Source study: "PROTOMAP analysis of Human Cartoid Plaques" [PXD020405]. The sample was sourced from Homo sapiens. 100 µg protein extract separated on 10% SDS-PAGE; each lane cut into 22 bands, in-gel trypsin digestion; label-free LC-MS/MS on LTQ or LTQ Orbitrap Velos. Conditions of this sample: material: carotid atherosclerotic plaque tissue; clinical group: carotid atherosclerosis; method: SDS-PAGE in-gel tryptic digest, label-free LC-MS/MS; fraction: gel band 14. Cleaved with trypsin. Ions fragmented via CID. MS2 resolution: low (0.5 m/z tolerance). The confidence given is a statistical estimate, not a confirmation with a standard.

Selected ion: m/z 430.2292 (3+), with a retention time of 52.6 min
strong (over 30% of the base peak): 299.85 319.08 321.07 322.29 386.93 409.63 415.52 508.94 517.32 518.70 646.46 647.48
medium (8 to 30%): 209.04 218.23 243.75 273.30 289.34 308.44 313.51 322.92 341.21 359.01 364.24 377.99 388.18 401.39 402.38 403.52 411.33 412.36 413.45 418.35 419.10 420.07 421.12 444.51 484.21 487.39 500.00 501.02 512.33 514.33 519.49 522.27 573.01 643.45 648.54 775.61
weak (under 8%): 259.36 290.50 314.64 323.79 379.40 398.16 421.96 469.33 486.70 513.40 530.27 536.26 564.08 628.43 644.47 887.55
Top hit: SK[Carbamidomethyl]QLEEDIAAK
Posterior probability: 45%
Other possibilities: [Carbamidomethyl]-SKQLEEDIAAK (30%)
These differ only in where the modification sits.
Precursor neutral mass: 1287.666 Da
Annotation for the first candidate: {"218.23": "y2 +AK", "289.34": "y3 +A", "402.38": "y4 +I", "517.32": "y5 +D", "259.36": "y5²⁺", "646.46": "y6 +E", "775.61": "y7 +E", "508.94": "y9²⁺ +QL", "273.30": "b2 +SK[Carbamidomethyl]", "401.39": "b3 +Q", "514.33": "b4 +L", "643.45": "b5 +E", "322.29": "b5²⁺", "386.93": "b6²⁺ +E", "887.55": "b7 +D", "444.51": "b7²⁺", "536.26": "b9²⁺ +IA", "628.43": "y6-H2O", "379.40": "y7-H2O²⁺", "377.99": "b6-H2O²⁺", "647.48": "y6 M+1"}